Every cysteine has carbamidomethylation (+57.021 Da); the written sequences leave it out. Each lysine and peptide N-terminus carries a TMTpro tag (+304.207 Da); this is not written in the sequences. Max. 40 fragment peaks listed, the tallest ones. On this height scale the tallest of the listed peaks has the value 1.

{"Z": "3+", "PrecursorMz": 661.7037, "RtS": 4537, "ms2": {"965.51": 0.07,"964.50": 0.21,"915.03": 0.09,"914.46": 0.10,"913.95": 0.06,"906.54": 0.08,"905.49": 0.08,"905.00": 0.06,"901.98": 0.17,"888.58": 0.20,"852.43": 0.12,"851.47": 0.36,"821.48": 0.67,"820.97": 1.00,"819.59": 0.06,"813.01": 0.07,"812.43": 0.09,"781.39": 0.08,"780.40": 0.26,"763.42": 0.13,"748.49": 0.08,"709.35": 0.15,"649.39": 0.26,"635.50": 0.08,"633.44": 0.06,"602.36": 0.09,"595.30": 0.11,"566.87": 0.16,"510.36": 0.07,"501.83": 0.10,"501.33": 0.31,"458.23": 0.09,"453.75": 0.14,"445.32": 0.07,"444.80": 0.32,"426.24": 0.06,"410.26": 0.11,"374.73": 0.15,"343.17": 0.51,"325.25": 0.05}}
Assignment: GSTVVASLLAANHDPAR (high)
Modified residues: only the fixed ones | Molecular formula: C79[13C]7H144N24[15N]2O27 | Backbone bonds with an ion: 12 of 16 | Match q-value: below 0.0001 | Organism: Streptomyces formicae | Order not fixed by the main ion series: G1-V4, P15-A16
Matched peaks:
y3: 343.17
b5++: 374.73
b6++: 410.26
y8++: 426.24
b7++: 453.75
y4: 458.23
b8-H2O++: 501.33
b8++: 510.36
b9++: 566.87
y5: 595.30
b10++: 602.36
b4: 649.39
y6: 709.35
b5: 748.49
b13++ or y7-NH3: 763.42
y7: 780.40
y7 M+1: 781.39
b14-NH3++ or b14-H2O++: 812.43
b6: 819.59
b14++: 820.97
y8: 851.47
y8 M+1: 852.43
b7-H2O: 888.58
b16++: 905.49
b7: 906.54
y9: 964.50
y9 M+1: 965.51

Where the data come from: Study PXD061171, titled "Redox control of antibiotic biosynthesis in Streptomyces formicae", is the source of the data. Source organism: Streptomyces formicae. Sample details: material: whole-cell biomass; medium: SFM agar; time: 5 days growth. Enzyme used for proteolysis: trypsin. Instrument: Orbitrap Eclipse (fragmentation by CID). Fragment tolerance: 0.5 m/z.